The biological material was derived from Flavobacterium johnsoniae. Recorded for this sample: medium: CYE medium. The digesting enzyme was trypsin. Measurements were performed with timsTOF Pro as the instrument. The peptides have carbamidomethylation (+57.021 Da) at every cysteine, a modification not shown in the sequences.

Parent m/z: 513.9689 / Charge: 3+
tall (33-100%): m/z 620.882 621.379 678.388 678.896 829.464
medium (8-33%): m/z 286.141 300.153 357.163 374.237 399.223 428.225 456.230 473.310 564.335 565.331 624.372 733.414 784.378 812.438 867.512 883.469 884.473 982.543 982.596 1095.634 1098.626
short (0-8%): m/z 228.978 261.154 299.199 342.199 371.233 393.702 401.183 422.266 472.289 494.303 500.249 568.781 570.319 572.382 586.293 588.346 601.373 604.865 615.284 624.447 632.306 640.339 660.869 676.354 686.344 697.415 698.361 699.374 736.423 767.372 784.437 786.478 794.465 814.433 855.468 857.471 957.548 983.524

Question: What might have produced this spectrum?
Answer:
* AIDLGLKPCVVINK (confidence 0.99)

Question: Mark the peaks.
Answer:
261.154: y2 +NK
374.237: y3 +I
473.310: y4 +V
572.382: y5 +V
829.464: y7 +PC
957.548: y8 +K
564.335: y10++ +GL
620.882: y11++ +L
678.388: y12++ +D
300.153: b3 +AID
812.438: y7-NH3
565.331: b6-H2O
286.141: internal-DLG
399.223: internal-IDLG
456.230: internal-PCVV
621.379: y11++ isotope
678.896: y12++ isotope

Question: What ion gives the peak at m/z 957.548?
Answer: That peak, m/z 957.548, is y8: the last 8 residues (KPCVVINK), charge 1+.

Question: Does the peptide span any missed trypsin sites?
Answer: No, none.